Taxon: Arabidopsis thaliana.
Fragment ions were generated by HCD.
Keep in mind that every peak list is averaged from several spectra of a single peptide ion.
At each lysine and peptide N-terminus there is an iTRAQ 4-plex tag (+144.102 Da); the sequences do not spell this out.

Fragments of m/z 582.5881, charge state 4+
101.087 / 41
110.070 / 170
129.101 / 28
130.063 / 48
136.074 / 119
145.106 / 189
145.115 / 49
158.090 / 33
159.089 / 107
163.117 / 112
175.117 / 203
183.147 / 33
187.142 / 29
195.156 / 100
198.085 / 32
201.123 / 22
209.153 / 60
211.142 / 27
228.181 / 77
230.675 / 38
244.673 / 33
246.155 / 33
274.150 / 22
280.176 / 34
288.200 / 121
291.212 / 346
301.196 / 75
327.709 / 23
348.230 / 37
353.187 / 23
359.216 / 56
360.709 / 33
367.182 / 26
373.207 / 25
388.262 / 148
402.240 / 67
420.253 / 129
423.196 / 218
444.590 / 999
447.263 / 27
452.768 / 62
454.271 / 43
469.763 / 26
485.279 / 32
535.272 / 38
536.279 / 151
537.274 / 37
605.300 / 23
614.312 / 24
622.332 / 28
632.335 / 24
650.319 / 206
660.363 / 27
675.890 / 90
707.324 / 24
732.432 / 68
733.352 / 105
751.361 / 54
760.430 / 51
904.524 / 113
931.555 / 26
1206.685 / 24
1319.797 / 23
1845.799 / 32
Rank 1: YDLNTIISSKPKDEK
Est. probability: 99%
Runners-up: -
Modified residues: only the fixed ones
Explained intensity: 40%
Cleavages seen: 10 of 14
Protein match: Oxygen-evolving enhancer protein 3-1, chloroplastic (PSBQ1, Q9XFT3)
Location: 162-176
Organism: Arabidopsis thaliana
Interpreted peaks:
m/z 136.074: Imm-Y
m/z 145.106: whole tag
m/z 280.176: a1
m/z 291.212: y1
m/z 402.240: y2-H2O
m/z 420.253: y2
m/z 423.196: b2
m/z 447.263: int SSK
m/z 452.768: y5^2
m/z 485.279: int PKD
m/z 535.272: y3
m/z 536.279: b3
m/z 537.274: b3 13C
m/z 614.312: int PKDE
m/z 622.332: a4
m/z 650.319: b4
m/z 675.890: y8^2
m/z 732.432: y9^2
m/z 733.352: b5-H2O
m/z 751.361: b5
m/z 904.524: y5